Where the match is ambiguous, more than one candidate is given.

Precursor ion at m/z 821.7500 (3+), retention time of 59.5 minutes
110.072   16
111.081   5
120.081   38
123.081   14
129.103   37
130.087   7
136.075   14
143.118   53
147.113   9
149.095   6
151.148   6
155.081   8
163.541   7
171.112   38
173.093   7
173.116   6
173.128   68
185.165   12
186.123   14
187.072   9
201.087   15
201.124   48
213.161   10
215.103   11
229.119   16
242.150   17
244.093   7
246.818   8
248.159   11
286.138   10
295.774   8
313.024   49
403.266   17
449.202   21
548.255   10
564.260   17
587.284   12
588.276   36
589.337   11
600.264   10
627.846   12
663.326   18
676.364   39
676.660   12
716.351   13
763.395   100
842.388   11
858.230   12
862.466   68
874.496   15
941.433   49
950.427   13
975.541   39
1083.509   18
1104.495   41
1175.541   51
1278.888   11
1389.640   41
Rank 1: AEFEVHEVYAVDVLVSSGEGKAK, almost certain
PTMs: none
Molecular formula: C110H171N27O37
Explained intensity: 69%
Protein's organism: Homo sapiens
Precursor neutral mass: 2462.228 Da
Fragment annotation: 763.395: y8, 862.466: y9, 143.118: int. AV-CO, 1175.541: b10, 941.433: b8, 201.124: y2-NH3, 1389.640: b12, 1104.495: b9, 975.541: y10, 676.364: y7, 171.112: int. AV, 120.081: immonium F, 129.103: y1-H2O, 588.276: b10(2+), 449.202: int. YAVD, 403.266: y4, 110.072: immonium H, 229.119: int. EV, 201.087: b2, 186.123: int. GK, 136.075: immonium Y, 185.165: int. VL-CO, 589.337: y6, 215.103: int. VD, 213.161: int. VL, 286.138: int. AVD, 187.072: int. GE, 147.113: y1, 173.093: a2, 244.093: int. GEG, 130.087: y1-NH3

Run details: The material is from Homo sapiens. For digestion, trypsin was used. Acquired with HCD fragmentation.